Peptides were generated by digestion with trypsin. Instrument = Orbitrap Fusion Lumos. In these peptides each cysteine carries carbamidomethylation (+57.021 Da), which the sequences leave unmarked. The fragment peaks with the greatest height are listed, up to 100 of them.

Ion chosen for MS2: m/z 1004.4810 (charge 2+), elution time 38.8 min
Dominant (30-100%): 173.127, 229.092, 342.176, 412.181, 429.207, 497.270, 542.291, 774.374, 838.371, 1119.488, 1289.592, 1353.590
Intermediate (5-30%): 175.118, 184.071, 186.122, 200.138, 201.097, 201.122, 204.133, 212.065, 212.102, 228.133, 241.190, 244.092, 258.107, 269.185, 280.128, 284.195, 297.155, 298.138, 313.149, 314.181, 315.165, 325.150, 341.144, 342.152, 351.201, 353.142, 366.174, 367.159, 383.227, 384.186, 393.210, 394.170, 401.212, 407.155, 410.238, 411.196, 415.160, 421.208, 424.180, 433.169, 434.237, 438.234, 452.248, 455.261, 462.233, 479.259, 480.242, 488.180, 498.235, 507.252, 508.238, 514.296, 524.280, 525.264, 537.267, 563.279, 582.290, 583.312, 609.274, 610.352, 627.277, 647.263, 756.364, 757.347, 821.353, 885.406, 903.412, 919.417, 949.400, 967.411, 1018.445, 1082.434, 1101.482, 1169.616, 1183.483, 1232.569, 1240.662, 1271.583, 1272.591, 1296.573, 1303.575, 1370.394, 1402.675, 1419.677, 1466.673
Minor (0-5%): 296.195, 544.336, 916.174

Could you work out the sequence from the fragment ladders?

The neutral mass calculated from the precursor m/z 1004.4810 and charge 2+ is 2006.947 Da.

y series, C-terminal end first, starting from the mass of water plus a proton (19.018):
y2 204.133: +185.115 = maybe G + K; order not shown
y3 351.201: +147.068 = F
y4 498.235: +147.034 = M(+15.99)
y5 627.277: +129.042 = E
y7 838.371: +211.094 = maybe N + P; order not shown
y8 967.411: +129.040 = E
y9 1082.434: +115.023 = D
y10 1183.483: +101.049 = T
y11 1296.573: +113.090 = L/I
y12 1353.590: +57.017 = G
y13 1466.673: +113.083 = L/I
Subtract the last y ion from the whole peptide (MH+): 541.28 = a gap, left open

b ladder, read from the N-terminal end, beginning with a proton (1.007):
b2 201.122: +200.115 = maybe L/I + S, or T + V; order not shown
b3 315.165: +114.043 = N
b4 429.207: +114.042 = N
b5 542.291: +113.084 = L/I

So far the sequence reads <200.115>NNLLGLTDE<211.094>EM(ox)F<185.115>, with masses in place of the unread parts. Read L as L or I.

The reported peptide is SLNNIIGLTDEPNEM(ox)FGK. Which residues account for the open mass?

The gap of 200.115 is SL, calculated 200.116.
The gap of 211.094 is PN, calculated 211.096.
The gap of 185.115 is GK, calculated 185.116.
The peptide's calculated mass is 2006.962 Da.

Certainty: near certain
Peak identities:
774.374	y7-CH4SO
429.207	b4
838.371	y7
1289.592	y12-CH4SO
542.291	b5
342.176	internal LNN
412.181	b4-NH3
1353.590	y12
1119.488	y10-CH4SO
173.127	a2
341.144	internal EPN
525.264	b5-NH3
1402.675	y13-CH4SO
201.122	b2
498.235	y4
434.237	y4-CH4SO
514.296	a5
488.180	internal PNEM(ox)
315.165	b3
297.155	b3-H2O
1018.445	y9-CH4SO
351.201	y3
1183.483	y10
903.412	y8-CH4SO
204.133	y2
1466.673	y13
967.411	y8
401.212	a4
1082.434	y9
411.196	b4-H2O
524.280	b5-H2O
627.277	y5
563.279	y5-CH4SO
1232.569	y11-CH4SO
949.400	y8-H2O
298.138	b3-NH3
1296.573	y11
455.261	internal LNNI
284.195	internal IIG
186.122	y2-H2O